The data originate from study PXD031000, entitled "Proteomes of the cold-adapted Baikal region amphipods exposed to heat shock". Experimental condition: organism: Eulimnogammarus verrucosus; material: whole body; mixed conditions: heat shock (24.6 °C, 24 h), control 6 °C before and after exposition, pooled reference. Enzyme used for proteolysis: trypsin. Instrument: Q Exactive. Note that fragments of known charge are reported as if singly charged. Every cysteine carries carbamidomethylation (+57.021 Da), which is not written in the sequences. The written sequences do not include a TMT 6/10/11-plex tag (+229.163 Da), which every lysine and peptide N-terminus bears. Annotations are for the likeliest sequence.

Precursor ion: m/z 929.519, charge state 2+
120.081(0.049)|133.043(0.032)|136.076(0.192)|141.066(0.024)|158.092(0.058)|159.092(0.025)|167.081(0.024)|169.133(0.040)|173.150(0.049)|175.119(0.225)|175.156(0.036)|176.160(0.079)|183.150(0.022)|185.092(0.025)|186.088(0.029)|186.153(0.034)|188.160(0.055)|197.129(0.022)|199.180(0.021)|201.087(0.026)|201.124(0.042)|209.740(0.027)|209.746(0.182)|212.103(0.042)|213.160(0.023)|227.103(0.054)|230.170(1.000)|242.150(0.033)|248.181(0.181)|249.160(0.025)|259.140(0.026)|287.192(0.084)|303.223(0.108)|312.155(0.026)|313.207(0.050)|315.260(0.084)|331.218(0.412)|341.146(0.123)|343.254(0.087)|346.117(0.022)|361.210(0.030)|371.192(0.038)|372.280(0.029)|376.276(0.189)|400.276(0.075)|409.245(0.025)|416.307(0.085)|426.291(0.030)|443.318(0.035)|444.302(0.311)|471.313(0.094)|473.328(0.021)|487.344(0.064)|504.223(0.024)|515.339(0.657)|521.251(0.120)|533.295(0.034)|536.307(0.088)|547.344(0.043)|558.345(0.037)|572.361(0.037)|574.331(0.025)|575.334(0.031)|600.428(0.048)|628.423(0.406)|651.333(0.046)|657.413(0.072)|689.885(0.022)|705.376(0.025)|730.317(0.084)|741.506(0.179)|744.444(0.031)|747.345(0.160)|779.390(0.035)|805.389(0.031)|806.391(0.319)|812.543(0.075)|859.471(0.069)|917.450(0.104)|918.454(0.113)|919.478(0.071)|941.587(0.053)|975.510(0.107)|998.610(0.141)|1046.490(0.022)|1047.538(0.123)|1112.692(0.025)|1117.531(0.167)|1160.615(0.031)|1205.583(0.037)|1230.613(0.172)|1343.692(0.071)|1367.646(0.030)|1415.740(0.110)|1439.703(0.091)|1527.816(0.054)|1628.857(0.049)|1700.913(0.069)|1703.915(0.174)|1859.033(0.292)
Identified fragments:
- 158.092: y1-NH3
- 175.119: y1
- 230.170: intact tag
- 259.140: y2-NH3
- 303.223: a1
- 331.218: b1
- 341.146: internal PEN
- 371.192: internal IAEG
- 416.307: a2
- 426.291: b2-H2O
- 444.302: b2
- 487.344: a3
- 504.223: y4-NH3
- 515.339: b3
- 521.251: y4
- 600.428: a4
- 628.423: b4
- 730.317: y6-NH3
- 741.506: b5
- 747.345: y6
- 812.543: b6
- 917.450: y8
- 918.454: y8 iso1
- 941.587: b7
- 998.610: b8
- 1046.490: y9
- 1117.531: y10
- 1230.613: y11
- 1343.692: y12
- 1527.816: y14
Rank 1: TIAIIAEGIPENMTR
Probability: 0.99
PTMs: only the fixed ones
Molecular formula: C78[13C]4H141N20[15N]O25S
Monoisotopic mass: 1857.0233 Da
Matched intensity: 54%
Measured neutral mass: 1857.023 Da
Order not fixed by the main ion series: P10-E11, N12-T14